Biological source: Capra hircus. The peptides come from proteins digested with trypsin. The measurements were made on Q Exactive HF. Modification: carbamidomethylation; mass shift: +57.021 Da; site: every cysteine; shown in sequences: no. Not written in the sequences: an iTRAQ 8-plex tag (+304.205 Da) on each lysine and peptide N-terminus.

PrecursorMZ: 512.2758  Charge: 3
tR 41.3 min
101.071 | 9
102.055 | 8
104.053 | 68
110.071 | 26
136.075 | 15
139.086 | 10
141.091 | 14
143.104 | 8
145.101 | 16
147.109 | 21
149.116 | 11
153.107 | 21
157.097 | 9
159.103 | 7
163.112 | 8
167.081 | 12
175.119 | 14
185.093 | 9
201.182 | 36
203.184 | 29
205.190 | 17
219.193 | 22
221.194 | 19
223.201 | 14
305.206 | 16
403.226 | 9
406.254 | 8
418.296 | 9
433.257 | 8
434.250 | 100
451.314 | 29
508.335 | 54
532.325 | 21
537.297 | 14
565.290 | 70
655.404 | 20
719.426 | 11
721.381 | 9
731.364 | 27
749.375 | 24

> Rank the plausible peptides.
EMPSMFGK - very high, 99%

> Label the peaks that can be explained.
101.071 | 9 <?>
102.055 | 8 <imm(E)>
104.053 | 68 <imm(M)>
110.071 | 26 <?>
136.075 | 15 <?>
139.086 | 10 <?>
141.091 | 14 <?>
143.104 | 8 <?>
145.101 | 16 <?>
147.109 | 21 <?>
149.116 | 11 <?>
153.107 | 21 <?>
157.097 | 9 <?>
159.103 | 7 <?>
163.112 | 8 <?>
167.081 | 12 <?>
175.119 | 14 <?>
185.093 | 9 <?>
201.182 | 36 <?>
203.184 | 29 <?>
205.190 | 17 <?>
219.193 | 22 <?>
221.194 | 19 <?>
223.201 | 14 <?>
305.206 | 16 <?>
403.226 | 9 <?>
406.254 | 8 <a1>
418.296 | 9 <?>
433.257 | 8 <?>
434.250 | 100 <b1>
451.314 | 29 <y1>
508.335 | 54 <y2>
532.325 | 21 <?>
537.297 | 14 <a2>
565.290 | 70 <b2>
655.404 | 20 <y3>
719.426 | 11 <?>
721.381 | 9 <a4>
731.364 | 27 <b4-H2O>
749.375 | 24 <b4>

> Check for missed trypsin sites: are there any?
None present.

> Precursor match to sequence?
Referenced to the computed m/z of 512.2788, the error is -5.8 ppm.

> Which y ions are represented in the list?
y1, y2 and y3.

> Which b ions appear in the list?
b1, b2 and b4.